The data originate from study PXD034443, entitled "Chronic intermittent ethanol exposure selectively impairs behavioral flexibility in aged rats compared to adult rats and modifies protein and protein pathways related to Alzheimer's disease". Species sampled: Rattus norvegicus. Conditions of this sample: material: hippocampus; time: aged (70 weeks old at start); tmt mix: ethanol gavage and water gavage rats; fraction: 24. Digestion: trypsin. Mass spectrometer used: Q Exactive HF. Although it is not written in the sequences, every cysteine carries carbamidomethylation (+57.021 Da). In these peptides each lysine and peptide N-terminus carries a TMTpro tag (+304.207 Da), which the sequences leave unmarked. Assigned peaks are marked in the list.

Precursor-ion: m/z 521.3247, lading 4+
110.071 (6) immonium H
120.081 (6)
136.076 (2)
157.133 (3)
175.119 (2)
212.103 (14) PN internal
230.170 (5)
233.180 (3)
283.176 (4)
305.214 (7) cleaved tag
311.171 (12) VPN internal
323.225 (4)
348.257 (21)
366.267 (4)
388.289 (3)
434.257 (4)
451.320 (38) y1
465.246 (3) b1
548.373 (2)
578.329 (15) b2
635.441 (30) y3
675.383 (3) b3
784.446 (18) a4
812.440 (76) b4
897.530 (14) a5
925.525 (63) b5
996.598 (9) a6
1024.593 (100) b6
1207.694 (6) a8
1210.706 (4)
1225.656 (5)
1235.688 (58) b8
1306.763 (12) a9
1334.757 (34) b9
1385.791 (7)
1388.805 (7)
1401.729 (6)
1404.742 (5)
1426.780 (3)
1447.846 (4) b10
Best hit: CLPHIVPNVLLAK (99%)
Elemental formula: C84[13C]14H166N20[15N]4O22S; Calculated mass: 2081.2680 Da; Error: +0.8 ppm; Explained intensity: 84%; Bond coverage: 10 of 12; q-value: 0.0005; Source protein: RAB11-binding protein RELCH (Relch, A0A8I5ZRA1); Location: 528-540; Protein's organism: Rattus norvegicus